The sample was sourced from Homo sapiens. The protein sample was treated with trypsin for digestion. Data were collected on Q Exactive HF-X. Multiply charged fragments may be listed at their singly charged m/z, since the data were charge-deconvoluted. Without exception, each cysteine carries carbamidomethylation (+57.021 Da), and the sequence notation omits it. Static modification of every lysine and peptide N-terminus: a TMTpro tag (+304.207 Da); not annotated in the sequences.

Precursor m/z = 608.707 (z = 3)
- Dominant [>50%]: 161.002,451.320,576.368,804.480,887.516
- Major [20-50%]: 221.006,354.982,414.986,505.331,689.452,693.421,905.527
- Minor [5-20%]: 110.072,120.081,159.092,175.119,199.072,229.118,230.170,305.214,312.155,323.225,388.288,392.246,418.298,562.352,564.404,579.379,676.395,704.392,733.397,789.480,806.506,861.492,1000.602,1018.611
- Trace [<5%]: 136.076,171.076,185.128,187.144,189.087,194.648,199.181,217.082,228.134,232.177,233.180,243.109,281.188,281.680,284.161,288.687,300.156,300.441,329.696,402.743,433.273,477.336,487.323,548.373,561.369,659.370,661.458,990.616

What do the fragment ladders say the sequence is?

A neutral mass of 1823.099 Da follows from the precursor at m/z 608.707 with charge 3+.

y ions, from the C-terminus, starting at water plus a proton (19.018):
y1 451.320: +432.302 = K(+304.21)
y2 579.379: +128.059 = Q
y3 693.421: +114.042 = N
y4 806.506: +113.085 = L/I
Difference between MH+ and the last y ion: 1017.60 = a stretch of undetermined residues

b series, N-terminal end first, starting from the mass of a proton (1.007):
b1 392.246: +391.239 = S with the terminal +304.21
b2 505.331: +113.085 = L/I
b3 576.368: +71.037 = A
b4 689.452: +113.084 = L/I
b5 804.480: +115.028 = D
b6 905.527: +101.047 = T
b7 1018.611: +113.084 = L/I

Calculated mass 1823.101 Da; matched peptide SIAIDTIINQK. Caveat: nothing in these steps tells L from I.

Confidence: 0.99
Peak identities:
451.320,y1
579.379,y2
693.421,y3
806.506,y4
392.246,b1
505.331,b2
576.368,b3
689.452,b4
804.480,b5
905.527,b6
1018.611,b7
561.369,y2-18
562.352,y2-17
281.680,y2-17^2
676.395,y3-17
789.480,y4-17
487.323,b2-18
887.516,b6-18
1000.602,b7-18
477.336,a2
548.373,a3
661.458,a4
990.616,a7
185.128,internal IA
189.087,internal DT-28
199.072,internal DT-18
217.082,internal DT
228.134,internal IN
229.118,internal ID
243.109,internal NQ
300.156,internal AID
305.214,cleaved tag